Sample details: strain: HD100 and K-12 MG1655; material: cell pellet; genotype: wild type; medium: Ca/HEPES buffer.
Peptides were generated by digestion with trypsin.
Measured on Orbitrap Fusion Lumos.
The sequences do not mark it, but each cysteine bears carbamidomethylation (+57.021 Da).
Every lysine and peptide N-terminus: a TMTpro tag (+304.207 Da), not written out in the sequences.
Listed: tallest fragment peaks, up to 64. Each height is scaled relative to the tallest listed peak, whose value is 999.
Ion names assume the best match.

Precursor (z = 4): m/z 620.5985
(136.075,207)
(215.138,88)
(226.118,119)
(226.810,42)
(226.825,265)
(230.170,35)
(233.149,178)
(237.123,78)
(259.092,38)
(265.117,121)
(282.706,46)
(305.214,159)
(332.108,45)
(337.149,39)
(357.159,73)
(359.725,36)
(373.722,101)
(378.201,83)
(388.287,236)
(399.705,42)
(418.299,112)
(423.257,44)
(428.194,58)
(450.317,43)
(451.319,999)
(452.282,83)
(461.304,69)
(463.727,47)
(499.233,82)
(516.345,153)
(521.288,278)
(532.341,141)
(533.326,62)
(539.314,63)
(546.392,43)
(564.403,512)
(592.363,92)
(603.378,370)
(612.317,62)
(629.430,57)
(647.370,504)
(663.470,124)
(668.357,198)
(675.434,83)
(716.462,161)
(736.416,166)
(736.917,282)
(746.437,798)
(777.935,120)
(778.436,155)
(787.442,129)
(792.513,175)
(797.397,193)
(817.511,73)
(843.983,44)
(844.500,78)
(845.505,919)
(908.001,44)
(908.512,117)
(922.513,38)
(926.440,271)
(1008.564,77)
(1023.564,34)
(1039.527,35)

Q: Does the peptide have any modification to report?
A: No.

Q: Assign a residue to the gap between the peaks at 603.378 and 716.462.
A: The separation is 113.084, consistent with leucine or isoleucine (L/I) at residue mass 113.084.

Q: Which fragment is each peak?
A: y1 = 451.319, b5 = 845.505, y2 = 564.403, b3 = 603.378, b4 = 716.462, intact tag = 305.214, b2 = 532.341, b1 = 418.299, y3-NH3 = 675.434, internal-PQMAA = 499.233, internal-PQM = 357.159, a5 = 817.511, internal-PQMAAL = 612.317, internal-PQMA = 428.194, y2++ = 282.706, internal-TDD = 332.108, y2-H2O = 546.392, y5 = 922.513, y6 = 1023.564

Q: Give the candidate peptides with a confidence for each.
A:
1) INALEPQMAALTDDQLK - confident, 99%

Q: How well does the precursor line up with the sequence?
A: The calculated value is m/z 620.5985, and the resulting error is 0.0 ppm.

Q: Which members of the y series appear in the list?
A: y1, y2, y5 and y6.

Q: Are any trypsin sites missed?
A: There are none.

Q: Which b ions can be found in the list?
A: b1, b2, b3, b4 and b5.